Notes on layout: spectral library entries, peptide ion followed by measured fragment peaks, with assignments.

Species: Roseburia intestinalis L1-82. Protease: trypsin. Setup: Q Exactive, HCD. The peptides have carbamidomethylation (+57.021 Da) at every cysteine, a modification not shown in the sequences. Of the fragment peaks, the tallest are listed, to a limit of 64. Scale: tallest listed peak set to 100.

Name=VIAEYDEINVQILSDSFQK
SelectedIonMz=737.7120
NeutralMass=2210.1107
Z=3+
# Mass	Int.	Ion
155.12	9
169.10	8
169.13	10
171.11	10
175.12	21
185.16	62	a(2)
186.12	10	internal NV-CO
187.11	8
197.13	11
199.18	25	internal IL-CO
200.14	14	internal IN-CO
201.09	11	internal AE
201.12	15	internal LS
207.11	7	internal SF-CO
212.10	8
213.12	100
213.16	35	b(2)
214.12	8	internal NV
215.14	13	internal EI-CO
219.12	15
226.12	7
227.18	12	internal IL
228.13	22	internal IN
229.12	8
229.15	9
235.11	7	internal SF
243.13	7	internal EI
245.08	16	internal DE
247.11	9
257.16	12	y(2)-H2O
258.14	20	y(2)-NH3
275.17	10	y(2)
276.13	9	internal FQ
284.20	15	b(3)
358.16	8	internal DEI
360.19	17
374.25	8
399.22	8
408.14	9	internal EYD
413.24	8	b(4)
422.24	12	y(3)
489.28	8
509.27	20	y(4)
608.22	9
624.30	14	y(5)
691.33	7	b(6)
711.33	44	y(6)
721.30	8
779.37	7
795.40	11
820.37	22	b(7)
824.41	54	y(7)
852.92	10
878.44	11
909.46	18
933.46	9	b(8)
937.50	37	y(8)
966.00	9
966.51	12
1033.61	10
1047.49	11
1048.53	14	y(9)-NH3
1065.56	16	y(9)
1278.66	7	y(11)
Estimated probability: 99%

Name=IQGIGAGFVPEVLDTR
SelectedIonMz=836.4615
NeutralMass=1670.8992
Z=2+
# Mass	Int.	Ion
120.08	23	Imm-F
129.07	5	internal GA
129.10	27
131.12	18
136.08	26
143.12	14	internal GI-CO
147.11	6
158.09	5	y(1)-NH3
159.09	7
169.10	7
171.11	7	internal GI
174.09	5
175.12	22	y(1)
183.11	7
183.15	6
186.09	16	internal QG
197.13	7	internal VP
199.18	9
201.12	11	internal EV-CO
202.08	11
213.09	8
214.15	5	a(2)
215.14	6
225.12	16	b(2)-NH3
227.10	7	internal PE
227.18	5
228.13	11	internal GIG
229.12	7	internal EV
237.12	6
240.13	6
242.15	57	b(2)
254.15	7
260.09	10
262.15	19
271.18	9	a(3)
276.17	100	y(2)
282.14	10	b(3)-NH3
284.12	6
299.17	93	b(3)
326.17	7	internal VPE
339.17	14
356.19	6	internal QGIG
360.23	6
367.23	6
384.26	18	a(4)
391.19	5	y(3)
410.20	10
412.26	6	b(4)
427.23	6
467.22	6
523.30	6
603.35	11	y(5)
829.44	89	y(7)
928.51	25	y(8)
1027.56	8
1028.56	8
1075.58	15	y(9)
1132.60	45	y(10)
1155.61	6
1156.62	7
1203.64	17	y(11)
1260.66	73	y(12)
1373.74	7	y(13)
1430.76	37	y(14)
Estimated probability: 99%

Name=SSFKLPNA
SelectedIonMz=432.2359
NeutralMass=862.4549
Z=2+
# Mass	Int.	Ion
60.05	47	a(1)
70.03	8
70.07	90	Imm-P
71.09	4
72.08	44
73.05	12
74.06	16
84.04	21
84.08	33	Imm-K-NH3
86.10	100	Imm-L/I
87.06	15	Imm-N
90.06	26	y(1)
92.14	11
98.98	74
101.07	10
102.06	31
102.09	3
110.07	9
115.09	8
120.08	71	Imm-F
123.12	8
129.07	35
129.10	59
130.09	7
147.08	81	a(2)
147.11	15
159.09	8
171.15	8
175.07	51	b(2)
175.12	11
183.15	3
187.07	10	y(2)-NH3
197.13	15
201.12	3
202.11	3
204.10	11	y(2)
207.11	32
208.95	15
210.95	15
212.10	19	internal PN
213.09	6
215.14	8
242.19	4	internal KL
270.18	3
276.17	22	internal FK
284.12	15	y(3)-NH3
301.15	66	y(3)
304.13	7	b(3)-H2O
330.69	3	b(6)++
344.98	12
355.07	10
371.24	7
389.25	14	internal FKL
411.23	7
414.23	10	y(4)
450.23	6	b(4)
458.27	3
542.33	10	y(5)
545.31	10	b(5)-H2O
563.32	22	b(5)
585.33	3
620.34	3
689.40	7	y(6)
775.40	6
Estimated probability: 99%

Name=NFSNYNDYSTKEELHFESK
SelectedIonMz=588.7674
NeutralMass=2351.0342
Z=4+
# Mass	Int.	Ion
167.04	5
172.08	10
174.09	5	internal SN-CO
175.09	21
175.12	4
184.07	3	internal SN-H2O
185.06	9
189.10	5
202.08	32	internal SN
207.11	6
216.13	7	y(2)-H2O
217.10	37
230.08	8	internal ND
230.15	5	internal TK
233.09	9	internal YS-H2O
234.12	100	a(2)
234.14	37	y(2)
245.09	19	b(2)-NH3
250.12	16	internal NY-CO
251.10	12	internal YS
251.15	3	internal LH
255.08	4
261.09	6
262.12	24	b(2)
278.11	11	internal NY
285.13	5	internal HF
314.11	8
315.10	10
320.12	6
324.16	9	y(5)++
331.14	9	b(3)-H2O
332.12	3	b(3)-NH3
345.18	10	y(3)-H2O
348.12	5
349.15	3	b(3)
359.14	6
363.19	11	y(3)
365.14	5	internal SNY
380.70	4	y(6)++
393.14	12	internal YND
417.14	4
510.26	27	y(4)
573.79	6	y(9)++
624.32	6	y(10)++
647.31	22	y(5)
656.30	3
667.83	17	y(11)++
749.36	12	y(12)++
749.87	12	y(12)++ isotope
760.40	8	y(6)
797.88	4	y(13)-H2O++
806.88	11	y(13)++
855.39	7	y(14)-NH3++
863.90	17	y(14)++
889.44	9	y(7)
945.43	12	y(15)++
950.92	5
1000.48	5	y(8)-H2O
1002.96	3
1018.48	16	y(8)
1101.52	3
1146.58	6	y(9)
1247.63	4	y(10)
1334.66	6	y(11)
Estimated probability: 99%

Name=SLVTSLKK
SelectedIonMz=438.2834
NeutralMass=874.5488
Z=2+
# Mass	Int.	Ion
70.07	3
72.08	21	Imm-V
84.08	11	Imm-K-NH3
86.10	23	Imm-L/I
87.06	4
92.14	1
110.07	1
120.08	1
128.11	2
129.10	28	y(1)-H2O
130.09	3	y(1)-NH3
136.08	1
147.11	6	y(1)
173.13	100	a(2)
185.16	3	internal LV-CO
189.09	1	internal TS
201.12	39	b(2)
213.16	2	internal LV
226.15	1
242.19	4	internal LK
244.17	2
257.20	1	y(2)-H2O
270.14	5	internal VTS-H2O
275.21	7	y(2)
284.16	3
288.15	2	internal VTS
300.19	2	b(3)
329.22	1	y(6)-H2O++
338.22	3	y(6)++
355.23	1
373.24	2	a(4)
383.23	3	b(4)-H2O
388.29	3	y(3)
394.76	2	y(7)++
401.24	2	b(4)
475.32	6	y(4)
547.35	1
576.37	19	y(5)
657.43	2	y(6)-H2O
675.44	23	y(6)
Estimated probability: 99%

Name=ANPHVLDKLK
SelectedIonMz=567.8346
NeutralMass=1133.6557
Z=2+
# Mass	Int.	Ion
84.04	5
84.08	49	Imm-K-NH3
86.10	26	Imm-L/I
92.14	8
101.07	3
102.06	6
110.07	28	Imm-H
115.09	3
120.08	10
129.10	100	y(1)-H2O
130.09	37	y(1)-NH3
136.08	10
141.07	20
147.11	61	y(1)
158.09	9	a(2)
166.06	21
169.06	25	b(2)-NH3
175.12	7
183.11	4
186.09	46	b(2)
201.12	3
207.12	17	internal PH-CO
209.14	6	internal HV-CO
226.12	8
235.12	85	internal PH
237.13	10	internal HV
242.19	7	y(2)-H2O
244.13	11	internal DK
260.20	16	y(2)
266.11	4	b(3)-NH3
278.12	5
334.19	15	internal PHV
357.21	7	internal LDK
360.13	5
388.29	18	y(3)
392.20	5	a(4)
393.24	5
417.76	9	y(7)-H2O++
420.20	12	b(4)
426.77	45	y(7)++
447.27	5	internal PHVL
465.25	6	internal HVLD
466.29	15	y(8)-H2O++
475.30	84	y(8)++
491.27	4	a(5)
503.32	6	y(4)
519.27	9	b(5)
523.80	5	y(9)-NH3++
532.32	4	y(9)++
537.80	7
538.30	9
559.33	5	prec-NH3++
562.30	16	internal PHVLD
616.40	24	y(5)
632.35	5	b(6)
690.39	8	internal PHVLDK
715.47	33	y(6)
746.38	4
747.38	7	b(7)
785.47	8
803.47	8
852.53	15	y(7)
949.58	21	y(8)
970.54	6	b(9)-H2O
Estimated probability: 99%